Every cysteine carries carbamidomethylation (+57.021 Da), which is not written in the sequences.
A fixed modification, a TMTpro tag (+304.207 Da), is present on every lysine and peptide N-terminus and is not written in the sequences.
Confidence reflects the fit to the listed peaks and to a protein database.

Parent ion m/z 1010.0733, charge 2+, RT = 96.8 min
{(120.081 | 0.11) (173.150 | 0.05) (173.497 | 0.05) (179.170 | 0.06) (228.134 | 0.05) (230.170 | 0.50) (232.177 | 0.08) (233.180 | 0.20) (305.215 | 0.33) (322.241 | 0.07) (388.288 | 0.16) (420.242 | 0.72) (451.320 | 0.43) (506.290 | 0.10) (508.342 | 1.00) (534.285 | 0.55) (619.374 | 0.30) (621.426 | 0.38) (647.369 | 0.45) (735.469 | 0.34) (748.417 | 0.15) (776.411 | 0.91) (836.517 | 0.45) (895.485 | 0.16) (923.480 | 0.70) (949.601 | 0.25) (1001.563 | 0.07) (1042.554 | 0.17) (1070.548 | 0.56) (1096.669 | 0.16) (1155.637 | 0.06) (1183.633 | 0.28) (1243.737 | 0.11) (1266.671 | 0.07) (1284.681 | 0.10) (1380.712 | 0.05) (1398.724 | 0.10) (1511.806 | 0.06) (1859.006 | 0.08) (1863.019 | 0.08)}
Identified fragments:
mz,ion
508.342,y2
776.411,b4
420.242,b1
923.480,b5
1070.548,b6
534.285,b2
647.369,b3
836.517,y5
451.320,y1
621.426,y3
735.469,y4
305.215,whole tag
619.374,a3
1183.633,b7
949.601,y6
1042.554,a6
895.485,a5
1096.669,y7
748.417,a4
1243.737,y8
120.081,imm F
506.290,a2
1284.681,b8
1398.724,b9
1266.671,b8-H2O
1001.563,precursor-NH3++
1511.806,b10
1155.637,a7
1380.712,b9-H2O
228.134,internal NL
Call: DNLEFFLTNLGK (secure)
PTMs: only the fixed ones | Calculated mass: 2018.1334 Da | Mass error: -0.7 ppm | Intensity explained: 87% | Backbone bonds with an ion: 11 of 11 | Protein match: Fatty acid synthase (Fasn, P12785) | Residues: 791-802 | Order not fixed by the main ion series: none

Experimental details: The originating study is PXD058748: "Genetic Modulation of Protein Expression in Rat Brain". Origin (species): Rattus norvegicus. The sample was digested using trypsin. Peptides were fragmented with HCD and the spectra were recorded on Orbitrap Fusion.